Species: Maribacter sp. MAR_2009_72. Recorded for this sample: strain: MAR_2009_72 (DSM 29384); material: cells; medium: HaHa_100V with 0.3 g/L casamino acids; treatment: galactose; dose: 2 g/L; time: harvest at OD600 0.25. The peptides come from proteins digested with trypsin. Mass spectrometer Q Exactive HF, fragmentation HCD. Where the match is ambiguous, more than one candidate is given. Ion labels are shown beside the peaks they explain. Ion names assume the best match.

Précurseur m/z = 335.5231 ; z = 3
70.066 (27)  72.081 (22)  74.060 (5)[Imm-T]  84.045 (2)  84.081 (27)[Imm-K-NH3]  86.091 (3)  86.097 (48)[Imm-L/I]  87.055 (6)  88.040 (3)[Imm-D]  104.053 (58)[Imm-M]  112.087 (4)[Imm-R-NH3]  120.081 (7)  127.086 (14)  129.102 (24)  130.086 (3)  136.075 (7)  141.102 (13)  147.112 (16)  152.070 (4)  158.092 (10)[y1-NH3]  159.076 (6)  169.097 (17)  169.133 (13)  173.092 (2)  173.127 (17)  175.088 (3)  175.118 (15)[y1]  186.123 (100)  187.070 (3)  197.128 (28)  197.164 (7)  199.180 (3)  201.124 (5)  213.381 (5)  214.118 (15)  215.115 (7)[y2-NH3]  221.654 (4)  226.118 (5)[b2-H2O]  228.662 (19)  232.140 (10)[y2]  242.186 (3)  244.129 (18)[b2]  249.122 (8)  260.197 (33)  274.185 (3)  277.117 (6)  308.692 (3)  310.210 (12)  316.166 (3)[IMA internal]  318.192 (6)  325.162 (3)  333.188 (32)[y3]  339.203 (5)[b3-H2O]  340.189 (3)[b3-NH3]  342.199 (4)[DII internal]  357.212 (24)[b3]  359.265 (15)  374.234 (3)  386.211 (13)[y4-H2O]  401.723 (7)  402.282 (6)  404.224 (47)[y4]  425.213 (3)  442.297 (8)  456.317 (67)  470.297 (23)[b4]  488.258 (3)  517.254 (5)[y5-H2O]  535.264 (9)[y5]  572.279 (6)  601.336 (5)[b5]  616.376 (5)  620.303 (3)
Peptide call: KDIIMATGR (secure, 99%)
Formula: C42H77N13O13S; Error: -1.0 ppm; Matched intensity: 39%; Cleavages seen: 7 of 8; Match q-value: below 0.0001; Measured neutral mass: 1003.547 Da